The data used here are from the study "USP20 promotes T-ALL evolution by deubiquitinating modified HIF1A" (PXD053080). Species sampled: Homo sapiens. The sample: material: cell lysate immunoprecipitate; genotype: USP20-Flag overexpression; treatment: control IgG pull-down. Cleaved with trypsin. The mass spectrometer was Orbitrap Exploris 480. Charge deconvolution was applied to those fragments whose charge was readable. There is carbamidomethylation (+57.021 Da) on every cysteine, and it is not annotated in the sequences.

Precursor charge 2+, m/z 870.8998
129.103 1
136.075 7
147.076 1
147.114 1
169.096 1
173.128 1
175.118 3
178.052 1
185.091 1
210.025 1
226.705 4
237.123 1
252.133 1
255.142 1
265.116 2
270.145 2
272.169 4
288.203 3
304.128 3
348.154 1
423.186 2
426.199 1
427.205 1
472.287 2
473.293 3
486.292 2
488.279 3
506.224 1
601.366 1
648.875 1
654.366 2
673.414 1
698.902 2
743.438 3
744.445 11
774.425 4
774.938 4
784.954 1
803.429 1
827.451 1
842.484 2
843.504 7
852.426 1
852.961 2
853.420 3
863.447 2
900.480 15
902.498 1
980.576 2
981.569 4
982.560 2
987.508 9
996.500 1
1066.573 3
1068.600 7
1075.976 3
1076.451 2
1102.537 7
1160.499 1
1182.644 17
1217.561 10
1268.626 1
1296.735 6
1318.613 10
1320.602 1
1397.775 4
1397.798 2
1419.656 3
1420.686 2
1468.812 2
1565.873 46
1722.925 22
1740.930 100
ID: GTYTTDDSPSDIAEIR
Reliability: 99%
Modifications: none
Precursor mass error: +0.0 ppm
Explained intensity: 20%
Bond coverage: 11 of 15
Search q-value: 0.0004
Protein match: E3 ubiquitin-protein ligase MYCBP2 (MYCBP2, O75592)
Order not shown by the fragments: G1-Y3, S10-D11, A13-E14
Peak identities:
900.480  y8
1217.561  y11
1318.613  y12
987.508  y9
136.075  imm(Y)
1102.537  y10
304.128  b3-H2O
175.118  y1
1419.656  y13
288.203  y2
488.279  y4
423.186  b4
601.366  y5
803.429  y7
506.224  b5-H2O